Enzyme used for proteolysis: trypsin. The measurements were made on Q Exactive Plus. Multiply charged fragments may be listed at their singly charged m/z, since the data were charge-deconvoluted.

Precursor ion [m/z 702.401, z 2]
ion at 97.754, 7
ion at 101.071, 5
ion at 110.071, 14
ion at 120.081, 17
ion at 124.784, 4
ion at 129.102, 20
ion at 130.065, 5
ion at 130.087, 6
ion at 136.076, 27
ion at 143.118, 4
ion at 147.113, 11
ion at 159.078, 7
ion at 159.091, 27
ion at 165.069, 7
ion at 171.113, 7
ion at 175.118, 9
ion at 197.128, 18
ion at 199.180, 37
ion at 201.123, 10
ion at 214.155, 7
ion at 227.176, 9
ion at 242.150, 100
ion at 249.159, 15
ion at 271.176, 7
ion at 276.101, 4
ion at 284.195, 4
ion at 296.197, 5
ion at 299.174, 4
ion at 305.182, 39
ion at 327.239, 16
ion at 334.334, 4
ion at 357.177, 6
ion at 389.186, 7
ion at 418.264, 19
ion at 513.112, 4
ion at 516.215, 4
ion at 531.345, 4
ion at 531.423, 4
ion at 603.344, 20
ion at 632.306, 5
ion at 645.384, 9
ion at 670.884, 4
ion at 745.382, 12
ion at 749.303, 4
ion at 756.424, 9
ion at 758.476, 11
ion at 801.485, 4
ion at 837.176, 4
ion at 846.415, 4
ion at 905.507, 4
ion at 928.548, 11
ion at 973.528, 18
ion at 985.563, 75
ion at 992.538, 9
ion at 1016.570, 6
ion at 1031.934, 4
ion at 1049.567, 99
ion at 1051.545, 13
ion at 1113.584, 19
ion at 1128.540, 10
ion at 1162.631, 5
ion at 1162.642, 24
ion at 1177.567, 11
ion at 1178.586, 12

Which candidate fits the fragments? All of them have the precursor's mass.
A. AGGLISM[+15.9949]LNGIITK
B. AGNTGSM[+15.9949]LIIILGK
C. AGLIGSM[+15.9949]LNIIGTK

C, which is AGLIGSM[+15.9949]LNIIGTK.

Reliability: firm
Peaks accounted for:
* 101.071 = a2
* 129.102 = y1-H2O
* 130.087 = y1-NH3
* 147.113 = y1
* 214.155 = a3
* 242.150 = b3
* 284.195 = internal GLI
* 305.182 = y3
* 418.264 = y4
* 531.345 = y5
* 645.384 = y6
* 758.476 = y7
* 905.507 = y8
* 928.548 = y9-CH4SO
* 985.563 = y10-CH4SO
* 992.538 = y9
* 1049.567 = y10
* 1162.642 = y11